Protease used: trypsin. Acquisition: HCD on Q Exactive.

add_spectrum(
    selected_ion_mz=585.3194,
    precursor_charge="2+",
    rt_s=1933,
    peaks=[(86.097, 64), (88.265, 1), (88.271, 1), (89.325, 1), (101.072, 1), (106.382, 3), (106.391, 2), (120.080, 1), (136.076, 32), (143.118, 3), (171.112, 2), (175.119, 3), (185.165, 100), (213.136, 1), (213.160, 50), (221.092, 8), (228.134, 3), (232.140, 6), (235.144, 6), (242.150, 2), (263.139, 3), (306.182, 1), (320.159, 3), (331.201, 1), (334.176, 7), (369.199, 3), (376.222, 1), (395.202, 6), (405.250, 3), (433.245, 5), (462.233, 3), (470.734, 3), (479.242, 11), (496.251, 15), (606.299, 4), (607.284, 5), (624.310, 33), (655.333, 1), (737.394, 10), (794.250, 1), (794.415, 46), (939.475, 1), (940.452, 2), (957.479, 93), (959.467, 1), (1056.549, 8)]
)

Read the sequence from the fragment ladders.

The 2+ precursor at m/z 585.3194 corresponds to a neutral mass of 1168.624 Da.

y series read C-terminus first; origin at water plus a proton (19.018):
y1 175.119: +156.101 = R
y2 232.140: +57.021 = G
y3 395.202: +163.062 = Y
y4 496.251: +101.049 = T
y5 624.310: +128.059 = Q
y6 737.394: +113.084 = L/I
y7 794.415: +57.021 = G
y8 957.479: +163.064 = Y
y9 1056.549: +99.070 = V
From the end of the y ladder to the whole peptide (MH+): 113.08 = L/I

b ions in order from the N-terminus, measured from a proton (1.007):
b2 213.160: +212.153 = a gap (could be L/I + V, in either order)
b3 376.222: +163.062 = Y
b4 433.245: +57.023 = G

The peptide in the match is IVYGIQTYGR, at 1168.624 Da by calculation. The mass differences alone cannot distinguish L from I.

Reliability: 99%
Peak labels:
175.119	y1
232.140	y2
395.202	y3
496.251	y4
624.310	y5
737.394	y6
369.199	y6++
794.415	y7
957.479	y8
479.242	y8++
1056.549	y9
213.160	b2
376.222	b3
433.245	b4
606.299	y5-H2O
607.284	y5-NH3
939.475	y8-H2O
940.452	y8-NH3
470.734	y8-NH3++
185.165	a2
405.250	a4
143.118	GI-CO internal
171.112	GI internal
221.092	YG internal
235.144	VY-CO internal
242.150	IQ internal
263.139	VY internal
320.159	VYG internal
334.176	YGI internal
462.233	YGIQ internal
86.097	immonium L/I
101.072	immonium Q
136.076	immonium Y